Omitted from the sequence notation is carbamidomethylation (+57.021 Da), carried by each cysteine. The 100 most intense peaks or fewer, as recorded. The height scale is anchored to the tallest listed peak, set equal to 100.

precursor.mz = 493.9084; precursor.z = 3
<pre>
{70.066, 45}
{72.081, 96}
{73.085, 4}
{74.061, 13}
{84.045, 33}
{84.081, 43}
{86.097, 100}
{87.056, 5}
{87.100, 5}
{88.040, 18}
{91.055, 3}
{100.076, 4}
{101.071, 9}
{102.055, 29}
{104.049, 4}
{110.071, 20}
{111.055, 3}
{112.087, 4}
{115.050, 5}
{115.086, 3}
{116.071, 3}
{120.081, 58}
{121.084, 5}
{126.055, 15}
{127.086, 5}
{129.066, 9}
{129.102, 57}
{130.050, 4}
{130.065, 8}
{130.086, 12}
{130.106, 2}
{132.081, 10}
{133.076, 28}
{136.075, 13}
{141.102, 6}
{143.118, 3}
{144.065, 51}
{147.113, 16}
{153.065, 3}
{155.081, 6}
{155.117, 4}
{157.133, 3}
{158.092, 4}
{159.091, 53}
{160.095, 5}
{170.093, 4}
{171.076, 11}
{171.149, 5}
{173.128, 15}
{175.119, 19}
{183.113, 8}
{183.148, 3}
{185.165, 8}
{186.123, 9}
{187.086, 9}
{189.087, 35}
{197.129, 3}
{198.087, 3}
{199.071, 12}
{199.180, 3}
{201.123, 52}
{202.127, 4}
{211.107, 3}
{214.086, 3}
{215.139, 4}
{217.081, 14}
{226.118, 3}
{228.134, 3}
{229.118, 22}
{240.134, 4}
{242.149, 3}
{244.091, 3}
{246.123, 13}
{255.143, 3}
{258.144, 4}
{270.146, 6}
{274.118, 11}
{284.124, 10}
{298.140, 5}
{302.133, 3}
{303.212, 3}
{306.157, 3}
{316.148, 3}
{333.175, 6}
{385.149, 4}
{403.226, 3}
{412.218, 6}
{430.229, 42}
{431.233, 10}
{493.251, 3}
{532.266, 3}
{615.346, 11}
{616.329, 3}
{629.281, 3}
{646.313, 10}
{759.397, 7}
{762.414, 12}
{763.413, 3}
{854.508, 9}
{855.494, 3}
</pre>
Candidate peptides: {"DTVESWFGKPGEK": 0.99}
Mods: none | Formula: C67H98N16O22 | Explained intensity: 51% | Bond coverage: 7 of 12 | Neutral mass: 1478.703 Da
Peaks accounted for: 70.07 immonium P, 72.08 immonium V, 73.09 immonium V isotope, 74.06 y1++, 84.05 immonium E-H2O, 84.08 immonium K-NH3, 88.04 a1, 102.06 immonium E, 120.08 immonium F, 121.08 immonium F isotope, 129.10 y1-H2O, 130.09 y1-NH3, 147.11 y1, 159.09 immonium W, 160.10 immonium W isotope, 189.09 a2, 199.07 b2-H2O, 217.08 b2, 258.14 y2-H2O, 284.12 internal-PGE, 298.14 b3-H2O, 316.15 b3, 333.18 y3, 412.22 y4-H2O, 430.23 y4, 431.23 y4 isotope, 615.35 y6, 762.41 y7, 763.41 y7 isotope

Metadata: Digestion of the proteins employed trypsin. Acquired with HCD fragmentation.